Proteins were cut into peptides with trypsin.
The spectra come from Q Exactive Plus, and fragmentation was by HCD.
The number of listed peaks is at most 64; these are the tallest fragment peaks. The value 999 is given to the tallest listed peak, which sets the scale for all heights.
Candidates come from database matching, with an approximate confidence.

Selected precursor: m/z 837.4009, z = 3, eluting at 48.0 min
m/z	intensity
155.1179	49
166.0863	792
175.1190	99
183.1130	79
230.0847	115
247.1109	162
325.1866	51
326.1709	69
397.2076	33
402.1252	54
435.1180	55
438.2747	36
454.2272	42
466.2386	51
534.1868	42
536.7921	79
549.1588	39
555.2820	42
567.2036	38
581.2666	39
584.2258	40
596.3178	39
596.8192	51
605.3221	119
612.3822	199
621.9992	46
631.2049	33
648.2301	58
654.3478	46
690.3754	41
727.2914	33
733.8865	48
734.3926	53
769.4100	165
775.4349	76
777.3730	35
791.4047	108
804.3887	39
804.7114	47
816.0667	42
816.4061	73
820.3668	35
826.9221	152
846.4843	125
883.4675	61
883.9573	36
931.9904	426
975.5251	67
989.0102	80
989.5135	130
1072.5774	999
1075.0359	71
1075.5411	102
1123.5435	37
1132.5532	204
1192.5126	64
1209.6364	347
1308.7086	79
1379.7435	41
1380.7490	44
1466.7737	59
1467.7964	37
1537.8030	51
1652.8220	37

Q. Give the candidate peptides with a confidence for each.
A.
  VM(ox)NGDDPLDASAVHPEAYPLVQR | confident

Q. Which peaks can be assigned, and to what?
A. 175.1190 [y1] | 183.1130 [b2-CH4SO] | 247.1109 [b2] | 326.1709 [int(DPL)] | 397.2076 [int(PLDA)] | 402.1252 [int(NGDD)] | 536.7921 [y9++] | 596.3178 [y10-H2O++] | 596.8192 [y10-H2O++ iso1] | 605.3221 [y10++] | 612.3822 [y5] | 631.2049 [b6-NH3] | 648.2301 [b6] | 690.3754 [y12++] | 733.8865 [y13++] | 734.3926 [y13++ iso1] | 769.4100 [y14++] | 816.0667 [precursor-CH4SO+++] | 816.4061 [precursor-CH4SO+++ iso1] | 826.9221 [y15++] | 846.4843 [y7] | 883.4675 [y16++] | 931.9904 [y17++] | 975.5251 [y8] | 989.5135 [y18++] | 1072.5774 [y9] | 1123.5435 [y21-H2O++] | 1132.5532 [y21++] | 1209.6364 [y10] | 1308.7086 [y11] | 1379.7435 [y12] | 1380.7490 [y12 iso1] | 1466.7737 [y13] | 1537.8030 [y14]